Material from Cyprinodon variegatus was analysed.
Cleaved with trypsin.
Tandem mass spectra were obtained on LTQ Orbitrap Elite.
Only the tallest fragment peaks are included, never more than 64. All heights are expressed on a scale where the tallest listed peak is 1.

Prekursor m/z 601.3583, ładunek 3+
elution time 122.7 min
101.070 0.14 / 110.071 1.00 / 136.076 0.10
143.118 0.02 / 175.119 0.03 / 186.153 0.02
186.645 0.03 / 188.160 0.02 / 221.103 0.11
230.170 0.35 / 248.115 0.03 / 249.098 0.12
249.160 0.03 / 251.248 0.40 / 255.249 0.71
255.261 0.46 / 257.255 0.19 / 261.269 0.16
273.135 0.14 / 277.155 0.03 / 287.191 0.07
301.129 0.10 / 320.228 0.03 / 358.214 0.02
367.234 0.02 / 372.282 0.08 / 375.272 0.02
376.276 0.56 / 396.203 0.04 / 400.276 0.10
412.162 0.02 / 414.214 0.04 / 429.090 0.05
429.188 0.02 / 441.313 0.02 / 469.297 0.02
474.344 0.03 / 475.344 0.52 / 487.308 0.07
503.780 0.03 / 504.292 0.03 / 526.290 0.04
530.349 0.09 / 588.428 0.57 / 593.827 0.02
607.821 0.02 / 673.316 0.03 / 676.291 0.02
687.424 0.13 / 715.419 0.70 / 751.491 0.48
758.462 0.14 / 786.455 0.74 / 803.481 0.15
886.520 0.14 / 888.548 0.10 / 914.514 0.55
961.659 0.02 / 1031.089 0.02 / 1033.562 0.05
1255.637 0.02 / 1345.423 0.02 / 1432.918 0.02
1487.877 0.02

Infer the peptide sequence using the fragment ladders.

Precursor neutral mass is 1801.053 Da (m/z 601.3583, charge state 3+).

We read the y series from the C-terminus, starting from water plus a proton (19.018):
y1 376.276: +357.258 = K(+229.16)
y2 475.344: +99.068 = V
y3 588.428: +113.084 = L/I
y4 751.491: +163.063 = Y
y5 888.548: +137.057 = H
Intact peptide (MH+) less the final y ion: 913.51 = a stretch that the mass alone does not identify

We read the b series from the N-terminus, starting from a proton (1.007):
b1 287.191: +286.184 = G with the terminal +229.16
b2 400.276: +113.085 = L/I
b3 487.308: +87.032 = S
b5 715.419: +228.111 = possibly D + L/I, or E + V, or M + P (order not shown)
b6 786.455: +71.036 = A
b7 914.514: +128.059 = Q

These steps get as far as (tmt)-GLS[228.111]AQHYLVK(tmt), leaving the gaps open. Read L as L or I.

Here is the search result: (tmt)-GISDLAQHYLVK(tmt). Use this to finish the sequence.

The gap of 228.111 is DL, calculated 228.111.
Calculated mass 1801.050 Da; observed 1801.053 Da.

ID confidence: confident, 99%
Interpreted peaks:
mz,ion
376.276,y1+
475.344,y2+
588.428,y3+
751.491,y4+
888.548,y5+
287.191,b1+
400.276,b2+
487.308,b3+
715.419,b5+
786.455,b6+
914.514,b7+
526.290,b8++
607.821,b9++
469.297,b3-H2O+
1033.562,b8-H2O+
372.282,a2+
687.424,a5+
758.462,a6+
886.520,a7+
249.160,internal YL-CO
273.135,internal HY-CO
277.155,internal YL
301.129,internal HY
414.214,internal HYL
429.188,internal QHY
101.070,immonium Q
110.071,immonium H
136.076,immonium Y
230.170,tag ion